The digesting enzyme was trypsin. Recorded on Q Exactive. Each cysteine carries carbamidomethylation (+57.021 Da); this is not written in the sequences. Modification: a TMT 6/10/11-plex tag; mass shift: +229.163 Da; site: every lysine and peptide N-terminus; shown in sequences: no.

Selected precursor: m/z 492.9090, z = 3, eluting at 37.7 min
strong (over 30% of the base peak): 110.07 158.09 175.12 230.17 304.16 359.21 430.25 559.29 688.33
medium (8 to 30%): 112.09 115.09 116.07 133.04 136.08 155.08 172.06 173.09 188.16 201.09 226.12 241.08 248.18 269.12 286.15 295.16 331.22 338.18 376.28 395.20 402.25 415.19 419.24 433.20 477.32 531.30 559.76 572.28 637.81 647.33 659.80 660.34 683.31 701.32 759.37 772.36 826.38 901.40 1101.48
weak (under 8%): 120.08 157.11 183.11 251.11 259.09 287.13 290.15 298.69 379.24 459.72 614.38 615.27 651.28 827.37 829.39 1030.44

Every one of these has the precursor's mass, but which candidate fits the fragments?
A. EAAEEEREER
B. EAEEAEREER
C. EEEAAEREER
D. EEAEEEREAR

Pick B, EAEEAEREER.

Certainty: confident
Explained peaks:
| m/z | ion |
|---|---|
| 112.09 | imm(R-NH3) |
| 157.11 | y1-H2O |
| 158.09 | y1-NH3 |
| 173.09 | int(AE-CO) |
| 175.12 | y1 |
| 201.09 | int(AE) |
| 230.17 | cleaved tag |
| 241.08 | int(EE-H2O) |
| 259.09 | int(EE) |
| 286.15 | y2-H2O |
| 287.13 | y2-NH3 |
| 295.16 | y4²⁺ |
| 304.16 | y2 |
| 331.22 | a1 |
| 359.21 | b1 |
| 395.20 | y6²⁺ |
| 402.25 | a2 |
| 415.19 | y3-H2O |
| 430.25 | b2 |
| 433.20 | y3 |
| 459.72 | y7²⁺ |
| 531.30 | a3 |
| 559.29 | b3 |
| 559.76 | y9²⁺ |
| 572.28 | y4-NH3 |
| 688.33 | b4 |
| 701.32 | y5-NH3 |
| 759.37 | b5 |
| 772.36 | y6-NH3 |
| 901.40 | y7-NH3 |
| 1030.44 | y8-NH3 |
| 1101.48 | y9-NH3 |